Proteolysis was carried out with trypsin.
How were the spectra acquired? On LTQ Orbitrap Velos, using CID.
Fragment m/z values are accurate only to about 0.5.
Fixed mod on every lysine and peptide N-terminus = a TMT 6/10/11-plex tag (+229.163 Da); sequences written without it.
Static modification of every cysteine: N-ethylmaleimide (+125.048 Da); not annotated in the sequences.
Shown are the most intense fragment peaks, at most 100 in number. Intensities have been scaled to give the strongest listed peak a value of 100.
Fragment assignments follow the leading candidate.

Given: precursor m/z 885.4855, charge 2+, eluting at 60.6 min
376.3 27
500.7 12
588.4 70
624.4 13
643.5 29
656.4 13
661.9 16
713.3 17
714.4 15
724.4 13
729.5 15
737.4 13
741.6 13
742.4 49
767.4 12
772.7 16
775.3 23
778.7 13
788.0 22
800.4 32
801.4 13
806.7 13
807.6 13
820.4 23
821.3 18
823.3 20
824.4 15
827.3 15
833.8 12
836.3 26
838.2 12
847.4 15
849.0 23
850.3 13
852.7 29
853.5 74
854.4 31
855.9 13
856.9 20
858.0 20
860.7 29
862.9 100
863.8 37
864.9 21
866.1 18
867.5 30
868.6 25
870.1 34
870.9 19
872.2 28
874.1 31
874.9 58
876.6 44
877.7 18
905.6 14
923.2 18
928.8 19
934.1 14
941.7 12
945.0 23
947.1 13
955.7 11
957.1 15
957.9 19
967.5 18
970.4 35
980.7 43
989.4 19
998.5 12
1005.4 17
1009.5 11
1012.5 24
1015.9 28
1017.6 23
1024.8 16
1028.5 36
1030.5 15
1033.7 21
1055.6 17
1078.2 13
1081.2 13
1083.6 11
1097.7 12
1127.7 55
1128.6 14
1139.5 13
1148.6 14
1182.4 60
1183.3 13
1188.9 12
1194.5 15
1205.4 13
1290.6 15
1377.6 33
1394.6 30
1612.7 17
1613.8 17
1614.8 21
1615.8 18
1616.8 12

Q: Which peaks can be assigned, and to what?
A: 376.3 y1; 588.4 y3; 643.5 b3; 724.4 b4-18; 742.4 b4; 800.4 y5; 801.4 y5 M+1; 876.6 p-18^2; 970.4 b5; 1028.5 y6; 1127.7 y7; 1128.6 y7 M+1; 1182.4 b7; 1183.3 b7 M+1; 1290.6 y8; 1377.6 y9; 1394.6 b9

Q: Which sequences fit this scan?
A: YSYVCPDLVK (firm, 99%)

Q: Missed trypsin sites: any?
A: None present.